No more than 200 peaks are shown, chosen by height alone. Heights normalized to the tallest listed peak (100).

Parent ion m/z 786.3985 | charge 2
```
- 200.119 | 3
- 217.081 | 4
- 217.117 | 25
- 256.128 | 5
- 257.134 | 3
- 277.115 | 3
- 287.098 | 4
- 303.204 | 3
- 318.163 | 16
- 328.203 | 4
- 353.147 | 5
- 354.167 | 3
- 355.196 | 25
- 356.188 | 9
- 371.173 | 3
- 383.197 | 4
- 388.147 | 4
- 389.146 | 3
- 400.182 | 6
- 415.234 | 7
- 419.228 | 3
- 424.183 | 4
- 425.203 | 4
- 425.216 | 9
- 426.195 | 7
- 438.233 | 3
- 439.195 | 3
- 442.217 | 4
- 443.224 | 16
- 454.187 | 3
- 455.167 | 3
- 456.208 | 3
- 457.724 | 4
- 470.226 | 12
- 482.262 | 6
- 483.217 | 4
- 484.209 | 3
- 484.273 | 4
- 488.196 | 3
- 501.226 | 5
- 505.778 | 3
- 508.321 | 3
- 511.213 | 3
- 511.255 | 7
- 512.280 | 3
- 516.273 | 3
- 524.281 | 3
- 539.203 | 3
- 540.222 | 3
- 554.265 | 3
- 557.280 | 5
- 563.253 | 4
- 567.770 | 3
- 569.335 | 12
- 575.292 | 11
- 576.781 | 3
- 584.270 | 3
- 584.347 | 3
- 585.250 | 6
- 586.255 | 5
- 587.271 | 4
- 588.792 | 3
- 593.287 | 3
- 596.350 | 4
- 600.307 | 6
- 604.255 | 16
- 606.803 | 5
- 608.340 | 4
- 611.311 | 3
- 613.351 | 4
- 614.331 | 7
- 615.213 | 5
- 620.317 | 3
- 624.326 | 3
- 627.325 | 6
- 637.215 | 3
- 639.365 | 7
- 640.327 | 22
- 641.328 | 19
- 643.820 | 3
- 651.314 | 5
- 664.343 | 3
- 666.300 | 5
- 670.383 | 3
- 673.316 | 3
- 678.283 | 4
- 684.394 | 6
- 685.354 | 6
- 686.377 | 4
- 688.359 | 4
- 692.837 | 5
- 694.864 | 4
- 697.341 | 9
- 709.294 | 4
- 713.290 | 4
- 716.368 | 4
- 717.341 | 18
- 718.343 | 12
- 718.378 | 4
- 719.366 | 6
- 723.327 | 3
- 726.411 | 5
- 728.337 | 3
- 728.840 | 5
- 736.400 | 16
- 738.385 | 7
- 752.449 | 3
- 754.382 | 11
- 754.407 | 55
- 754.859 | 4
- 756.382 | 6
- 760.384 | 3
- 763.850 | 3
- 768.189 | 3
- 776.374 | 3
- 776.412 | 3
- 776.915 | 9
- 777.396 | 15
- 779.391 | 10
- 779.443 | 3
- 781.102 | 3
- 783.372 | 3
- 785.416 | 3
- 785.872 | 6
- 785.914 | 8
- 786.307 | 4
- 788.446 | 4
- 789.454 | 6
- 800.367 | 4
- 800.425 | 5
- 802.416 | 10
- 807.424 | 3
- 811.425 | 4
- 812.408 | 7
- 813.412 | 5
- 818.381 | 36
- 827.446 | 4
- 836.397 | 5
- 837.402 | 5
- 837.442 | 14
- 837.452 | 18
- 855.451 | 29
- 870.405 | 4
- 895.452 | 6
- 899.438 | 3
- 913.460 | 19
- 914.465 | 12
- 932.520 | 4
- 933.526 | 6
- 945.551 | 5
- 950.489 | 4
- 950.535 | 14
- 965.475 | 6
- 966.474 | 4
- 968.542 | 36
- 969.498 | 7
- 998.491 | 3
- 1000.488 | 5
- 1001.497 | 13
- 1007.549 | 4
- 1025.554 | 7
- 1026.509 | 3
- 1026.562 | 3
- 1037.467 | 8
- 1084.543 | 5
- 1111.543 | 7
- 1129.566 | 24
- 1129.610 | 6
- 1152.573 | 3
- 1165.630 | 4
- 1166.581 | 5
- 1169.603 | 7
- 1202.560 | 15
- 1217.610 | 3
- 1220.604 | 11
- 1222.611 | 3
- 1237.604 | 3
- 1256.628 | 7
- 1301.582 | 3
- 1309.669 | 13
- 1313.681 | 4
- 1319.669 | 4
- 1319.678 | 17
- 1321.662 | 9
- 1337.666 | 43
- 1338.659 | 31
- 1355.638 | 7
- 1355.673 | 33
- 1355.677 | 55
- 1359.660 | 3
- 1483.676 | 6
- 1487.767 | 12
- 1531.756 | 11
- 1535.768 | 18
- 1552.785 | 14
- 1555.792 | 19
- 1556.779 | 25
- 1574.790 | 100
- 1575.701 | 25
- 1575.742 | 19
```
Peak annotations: 217.117 y(2), 287.098 GND internal, 318.163 y(3), 356.188 b(4), 388.147 GNDT internal, 400.182 LGND internal, 425.216 b(5)-H2O, 426.195 b(5)-NH3, 443.224 b(5), 604.255 y(6), 717.341 y(7), 718.343 y(7) isotope, 726.411 a(8), 736.400 b(8)-H2O, 754.407 b(8), 777.396 precursor-H2O++, 800.367 y(8)-H2O, 818.381 y(8), 837.442 b(9)-H2O, 855.451 b(9), 913.460 y(9)-H2O, 914.465 y(9)-H2O isotope, 950.535 b(10)-H2O, 968.542 b(10), 1007.549 b(11)-H2O, 1025.554 b(11), 1026.562 b(11) isotope, 1111.543 y(11)-H2O, 1129.566 y(11), 1237.604 b(13)-NH3, 1337.666 b(14)-H2O, 1338.659 b(14)-H2O isotope, 1355.677 b(14)
Best hit: AVGQSPTLTLGNDTPT
Match probability: 99%
PTMs: none; Monoisotopic mass: 1570.7839 Da; Matched intensity: 34%; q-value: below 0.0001; Observed mass: 1570.782 Da

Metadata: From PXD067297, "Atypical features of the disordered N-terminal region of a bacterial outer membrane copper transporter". Sample origin: Caulobacter vibrioides NA1000. Sample details: strain: NA1000; medium: PYE. Peptides were generated by digestion with trypsin. Instrument used: timsTOF Pro.